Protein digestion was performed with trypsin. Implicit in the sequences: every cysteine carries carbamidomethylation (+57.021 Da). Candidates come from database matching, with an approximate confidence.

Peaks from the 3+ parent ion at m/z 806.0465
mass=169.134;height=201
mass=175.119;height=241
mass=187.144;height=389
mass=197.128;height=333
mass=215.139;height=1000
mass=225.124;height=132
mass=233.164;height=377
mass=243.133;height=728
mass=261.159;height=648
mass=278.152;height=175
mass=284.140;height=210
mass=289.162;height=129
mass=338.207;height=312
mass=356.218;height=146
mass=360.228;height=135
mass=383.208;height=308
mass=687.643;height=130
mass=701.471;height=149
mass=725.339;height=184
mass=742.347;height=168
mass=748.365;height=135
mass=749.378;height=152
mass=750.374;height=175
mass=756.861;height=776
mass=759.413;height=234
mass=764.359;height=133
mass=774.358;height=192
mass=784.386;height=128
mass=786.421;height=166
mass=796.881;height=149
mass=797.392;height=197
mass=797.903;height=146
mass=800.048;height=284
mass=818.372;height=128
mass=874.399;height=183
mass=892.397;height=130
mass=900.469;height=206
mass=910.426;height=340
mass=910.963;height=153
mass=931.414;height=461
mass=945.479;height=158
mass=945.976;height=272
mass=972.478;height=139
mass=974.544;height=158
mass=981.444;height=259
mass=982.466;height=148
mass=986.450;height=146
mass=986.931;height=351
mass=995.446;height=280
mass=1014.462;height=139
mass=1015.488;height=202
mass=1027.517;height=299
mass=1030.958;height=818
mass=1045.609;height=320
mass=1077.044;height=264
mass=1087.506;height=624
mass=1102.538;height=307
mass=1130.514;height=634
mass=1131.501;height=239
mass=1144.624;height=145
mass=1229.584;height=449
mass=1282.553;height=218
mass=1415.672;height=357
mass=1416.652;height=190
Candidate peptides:
* ELLAQNAEHKDWACTEELMK (very high, 99%)
Chemical formula: C103H162N28O35S2 | Monoisotopic mass: 2415.1199 Da | Mass error: -0.9 ppm | Share of listed intensity explained: 39% | Bond coverage: 10 of 19 | Observed mass: 2415.118 Da
Ion assignments: 278.15 -> y2 +MK; 750.37 -> y6; 981.44 -> y8 +AC; 1282.55 -> y10 +DW; 774.36 -> y12 2+ +HK; 874.40 -> y14 2+ +AE; 931.41 -> y15 2+ +N; 995.45 -> y16 2+ +Q; 1030.96 -> y17 2+ +A; 687.64 -> y17 3+; 1087.51 -> y18 2+ +L; 725.34 -> y18 3+; 243.13 -> b2 +EL; 356.22 -> b3 +L; 892.40 -> y7-H2O; 986.45 -> y16-H2O 2+; 986.93 -> y16-NH3 2+; 225.12 -> b2-H2O; 338.21 -> b3-H2O; 215.14 -> a2; 800.05 -> precursor-H2O 3+